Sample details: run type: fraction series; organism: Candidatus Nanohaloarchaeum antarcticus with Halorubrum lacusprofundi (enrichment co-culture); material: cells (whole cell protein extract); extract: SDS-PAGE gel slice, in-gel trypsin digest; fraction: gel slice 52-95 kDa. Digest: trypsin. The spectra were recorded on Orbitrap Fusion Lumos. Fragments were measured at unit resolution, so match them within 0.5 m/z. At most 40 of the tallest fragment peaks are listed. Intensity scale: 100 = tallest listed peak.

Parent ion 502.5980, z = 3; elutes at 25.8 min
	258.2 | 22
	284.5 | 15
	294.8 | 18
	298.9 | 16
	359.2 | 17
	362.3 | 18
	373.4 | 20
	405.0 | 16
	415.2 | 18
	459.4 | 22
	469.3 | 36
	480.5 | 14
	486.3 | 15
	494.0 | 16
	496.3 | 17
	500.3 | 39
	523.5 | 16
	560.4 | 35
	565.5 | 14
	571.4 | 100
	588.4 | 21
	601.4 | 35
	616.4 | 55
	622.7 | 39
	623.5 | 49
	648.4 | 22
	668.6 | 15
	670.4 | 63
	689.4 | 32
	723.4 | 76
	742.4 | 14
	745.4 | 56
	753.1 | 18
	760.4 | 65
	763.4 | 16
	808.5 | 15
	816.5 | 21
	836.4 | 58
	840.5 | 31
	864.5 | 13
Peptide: [Carbamidomethyl]-LDGHSVGIVANNPR (confidence 0.55) or LDGH[Carbamidomethyl]SVGIVANNPR (confidence 0.20) or LD[Carbamidomethyl]GHSVGIVANNPR (confidence 0.10)
The site of the modification is ambiguous.
Ion assignments (best match):
500.3  y4
571.4  y5 +A
670.4  y6 +V
840.5  y8 +GI
668.6  y13(2+)
723.4  b7
362.3  b7(2+)
836.4  b8 +I
648.4  b6-H2O
459.4  b9-H2O(2+)
258.2  a2